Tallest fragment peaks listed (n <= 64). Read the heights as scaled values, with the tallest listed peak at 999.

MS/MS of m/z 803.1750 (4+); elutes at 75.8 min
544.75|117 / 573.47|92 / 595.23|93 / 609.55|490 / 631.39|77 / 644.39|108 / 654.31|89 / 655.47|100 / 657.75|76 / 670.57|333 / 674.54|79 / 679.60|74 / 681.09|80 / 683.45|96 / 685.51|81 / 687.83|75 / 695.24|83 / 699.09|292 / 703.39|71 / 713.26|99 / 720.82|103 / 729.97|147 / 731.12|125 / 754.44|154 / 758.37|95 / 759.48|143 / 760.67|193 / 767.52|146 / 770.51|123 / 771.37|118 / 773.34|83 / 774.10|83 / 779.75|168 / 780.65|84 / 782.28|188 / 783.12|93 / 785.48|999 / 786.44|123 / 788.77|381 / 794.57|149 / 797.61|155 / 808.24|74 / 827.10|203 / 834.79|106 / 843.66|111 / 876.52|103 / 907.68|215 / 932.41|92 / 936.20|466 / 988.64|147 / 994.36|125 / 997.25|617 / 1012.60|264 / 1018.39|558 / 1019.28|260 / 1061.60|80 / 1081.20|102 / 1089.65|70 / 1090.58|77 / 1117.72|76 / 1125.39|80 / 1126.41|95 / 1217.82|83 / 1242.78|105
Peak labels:
m/z 573.47: y9++
m/z 1242.78: y10 +P
m/z 670.57: y11++ +P
m/z 699.09: y12++ +G
m/z 827.10: y15++ +GAQ
m/z 876.52: y16++ +V
m/z 997.25: y19++ +PGS
m/z 674.54: b5
m/z 1217.82: b8 +K[TMT6plex]GE
m/z 609.55: b8++
m/z 657.75: b9++ +P
m/z 729.97: b11++ +GS
m/z 808.24: b13++ +VG
m/z 843.66: b14++ +A
m/z 907.68: b15++ +Q
m/z 936.20: b16++ +G
m/z 544.75: b7++ or y8++
m/z 1061.60: y20++ or b19++
What it could be: {"[TMT6plex]-GESGNK[TMT6plex]GEPGSVGAQGPPGPSGEEGK[TMT6plex]R": "very strong, 99%"}
PTMs: a TMT 6/10/11-plex tag on the N-terminus, a TMT 6/10/11-plex tag on K6 and a TMT 6/10/11-plex tag on K26; Molecular formula: C126[13C]12H224N37[15N]3O47; Theoretical neutral mass: 3208.6681 Da; Mass error: +0.9 ppm; Bond coverage: 11 of 26; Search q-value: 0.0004; Protein match: Collagen alpha-2(I) chain (Col1a2, Q01149); Residues: 361-387; Protein's organism: Mus musculus; Order not shown by the fragments: G1-N5, K6-E8, G10-S11, G19-R27

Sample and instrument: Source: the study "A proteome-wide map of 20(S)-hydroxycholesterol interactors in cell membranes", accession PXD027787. Species: Mus musculus. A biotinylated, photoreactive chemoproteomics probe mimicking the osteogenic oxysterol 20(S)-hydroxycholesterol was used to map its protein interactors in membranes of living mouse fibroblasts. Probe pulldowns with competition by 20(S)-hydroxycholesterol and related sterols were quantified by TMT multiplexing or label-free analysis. Sample conditions: strain: NIH3T3; material: cell lysate; extract: biotinylated 20(S)-hydroxycholesterol probe pulldown; method: TMT10plex labelling, real-time search. The digestion used trypsin. Fragment ions were generated by CID. Fragment m/z values are accurate only to about 0.5.